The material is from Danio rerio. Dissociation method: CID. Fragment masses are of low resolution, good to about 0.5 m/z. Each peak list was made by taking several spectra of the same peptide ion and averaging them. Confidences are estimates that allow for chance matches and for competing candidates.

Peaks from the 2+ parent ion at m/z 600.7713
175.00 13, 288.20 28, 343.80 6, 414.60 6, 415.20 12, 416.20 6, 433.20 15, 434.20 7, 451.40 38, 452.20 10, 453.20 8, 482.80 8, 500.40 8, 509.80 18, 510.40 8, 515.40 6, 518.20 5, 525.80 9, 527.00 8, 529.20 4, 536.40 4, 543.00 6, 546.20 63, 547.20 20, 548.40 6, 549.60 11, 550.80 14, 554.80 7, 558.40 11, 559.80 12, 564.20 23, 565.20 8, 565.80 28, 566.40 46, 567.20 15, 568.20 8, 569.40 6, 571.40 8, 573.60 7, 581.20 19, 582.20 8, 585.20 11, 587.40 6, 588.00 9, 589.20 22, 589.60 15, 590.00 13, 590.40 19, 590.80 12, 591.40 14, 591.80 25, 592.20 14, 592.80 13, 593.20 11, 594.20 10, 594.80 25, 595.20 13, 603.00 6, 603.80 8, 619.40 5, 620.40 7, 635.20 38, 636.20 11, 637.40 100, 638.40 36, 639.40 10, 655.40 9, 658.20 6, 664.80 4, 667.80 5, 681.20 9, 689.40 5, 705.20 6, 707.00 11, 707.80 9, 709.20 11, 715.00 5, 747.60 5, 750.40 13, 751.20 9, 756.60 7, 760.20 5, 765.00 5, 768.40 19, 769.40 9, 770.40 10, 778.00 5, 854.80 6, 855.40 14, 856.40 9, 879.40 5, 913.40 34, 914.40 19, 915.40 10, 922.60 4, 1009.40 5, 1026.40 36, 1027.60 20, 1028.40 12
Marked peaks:
175.00  y1
288.20  y2
451.40  y3
566.40  y4
637.40  y5
768.40  y6
855.40  y7
509.80  y8^2
433.20  b4
564.20  b5
635.20  b6
913.40  b8
1026.40  b9
619.40  y5-18
620.40  y5-17
415.20  b4-18
546.20  b5-18
1009.40  b9-17
750.40  b7 or y6-18
591.80  precursor-18^2
452.20  y3 M+1
565.20  b5 M+1
636.20  b6 M+1
638.40  y5 M+1
769.40  y6 M+1
856.40  y7 M+1
914.40  b8 M+1
1027.60  b9 M+1
Plausible peptides:
  Q(-17.03)AYSMADYLR, confident
Calculated monoisotopic mass: 1199.5281 Da; Residues the ladder does not order: Q1-A2